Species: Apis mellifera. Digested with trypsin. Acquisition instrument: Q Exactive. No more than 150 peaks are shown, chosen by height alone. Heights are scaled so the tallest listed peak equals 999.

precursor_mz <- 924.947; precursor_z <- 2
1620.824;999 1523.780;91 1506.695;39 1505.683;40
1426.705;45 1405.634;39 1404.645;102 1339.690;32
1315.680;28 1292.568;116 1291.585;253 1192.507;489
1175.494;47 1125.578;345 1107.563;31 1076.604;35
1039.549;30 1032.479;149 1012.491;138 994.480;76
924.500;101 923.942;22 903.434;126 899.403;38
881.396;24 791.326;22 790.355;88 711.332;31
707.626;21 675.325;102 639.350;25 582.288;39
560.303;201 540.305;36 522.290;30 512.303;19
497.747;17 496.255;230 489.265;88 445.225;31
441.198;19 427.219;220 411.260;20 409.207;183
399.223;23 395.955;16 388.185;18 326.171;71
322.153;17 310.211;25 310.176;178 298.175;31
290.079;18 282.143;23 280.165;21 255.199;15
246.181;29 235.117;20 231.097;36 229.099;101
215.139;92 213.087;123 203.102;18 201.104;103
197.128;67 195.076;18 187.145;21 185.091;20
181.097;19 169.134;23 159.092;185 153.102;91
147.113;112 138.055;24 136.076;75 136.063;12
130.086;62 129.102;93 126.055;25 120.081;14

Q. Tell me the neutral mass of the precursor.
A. M = (m/z − 1.00728) × 2 = 1847.879 Da.

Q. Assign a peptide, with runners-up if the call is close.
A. ETLTLVC[Carbamidomethyl]ELDDAGGEVK - 99%

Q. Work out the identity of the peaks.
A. 129.102 y1-H2O, 130.086 y1-NH3, 147.113 y1, 203.102 a2, 213.087 b2-H2O, 231.097 b2, 246.181 y2, 326.171 b3-H2O, 427.219 b4-H2O, 445.225 b4, 489.265 y5, 540.305 b5-H2O, 560.303 y6, 675.325 y7, 790.355 y8, 903.434 y9, 1032.479 y10, 1175.494 y11-NH3, 1192.507 y11, 1291.585 y12, 1404.645 y13, 1505.683 y14, 1506.695 y14 isotope

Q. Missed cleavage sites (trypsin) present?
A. The peptide contains none.

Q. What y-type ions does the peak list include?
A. y1, y2, y5, y6, y7, y8, y9, y10, y11, y12, y13 and y14.

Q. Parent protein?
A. non-specific serine/threonine protein kinase (LOC409821, A0A7M7KXL5), residues 2473 to 2489.

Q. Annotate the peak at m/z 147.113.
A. The ion y1 gives the peak at m/z 147.113; it corresponds to the last residue (K), charge 1+.